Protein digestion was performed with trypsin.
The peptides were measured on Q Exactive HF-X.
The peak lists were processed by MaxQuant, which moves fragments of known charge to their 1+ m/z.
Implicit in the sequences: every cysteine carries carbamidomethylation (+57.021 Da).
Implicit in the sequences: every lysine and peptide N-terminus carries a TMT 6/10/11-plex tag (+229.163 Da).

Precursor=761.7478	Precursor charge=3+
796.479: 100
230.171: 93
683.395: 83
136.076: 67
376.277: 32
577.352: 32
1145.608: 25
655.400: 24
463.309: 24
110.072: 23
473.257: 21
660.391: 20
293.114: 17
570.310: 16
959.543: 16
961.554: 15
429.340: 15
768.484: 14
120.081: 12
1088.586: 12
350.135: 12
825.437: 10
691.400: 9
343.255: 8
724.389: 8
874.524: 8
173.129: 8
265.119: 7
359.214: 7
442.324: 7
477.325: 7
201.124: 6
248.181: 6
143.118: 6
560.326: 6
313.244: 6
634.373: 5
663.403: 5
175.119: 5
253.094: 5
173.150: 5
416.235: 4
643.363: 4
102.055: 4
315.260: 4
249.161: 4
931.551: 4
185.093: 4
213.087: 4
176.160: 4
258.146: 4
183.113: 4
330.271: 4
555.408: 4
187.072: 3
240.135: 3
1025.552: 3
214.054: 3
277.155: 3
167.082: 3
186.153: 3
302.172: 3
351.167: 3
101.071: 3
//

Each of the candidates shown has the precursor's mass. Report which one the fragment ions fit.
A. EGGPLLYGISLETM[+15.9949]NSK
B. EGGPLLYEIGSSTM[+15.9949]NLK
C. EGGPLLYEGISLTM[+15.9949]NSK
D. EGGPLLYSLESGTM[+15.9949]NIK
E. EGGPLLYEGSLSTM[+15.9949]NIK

Pick C, EGGPLLYEGISLTM[+15.9949]NSK. How many b and y ions does each candidate match? 12 for A, 10 for B, 15 for C, 8 for D and 10 for E.

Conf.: confident, 99%
Fragment annotation: {"y1": 376.28, "y2": 463.31, "y3": 577.35, "y4": 724.39, "y5": 825.44, "y7": 1025.55, "b1": 359.21, "b2": 416.24, "b3": 473.26, "b4": 570.31, "b5": 683.40, "b6": 796.48, "b7": 959.54, "b8": 1088.59, "b9": 1145.61, "y3-17": 560.33, "y4-64": 660.39, "y6-64": 874.52, "y7-64": 961.55, "a5": 655.40, "a6": 768.48, "a7": 931.55, "int IS-28": 173.13, "int IS-18": 183.11, "int EG": 187.07, "int IS": 201.12, "int GIS-18": 240.14, "int LY-28": 249.16, "int GIS": 258.15, "int YE-28": 265.12, "int LY": 277.16, "int YE": 293.11, "int SLT": 302.17, "int YEG": 350.14, "imm(E)": 102.06, "imm(Y)": 136.08, "intact tag": 230.17}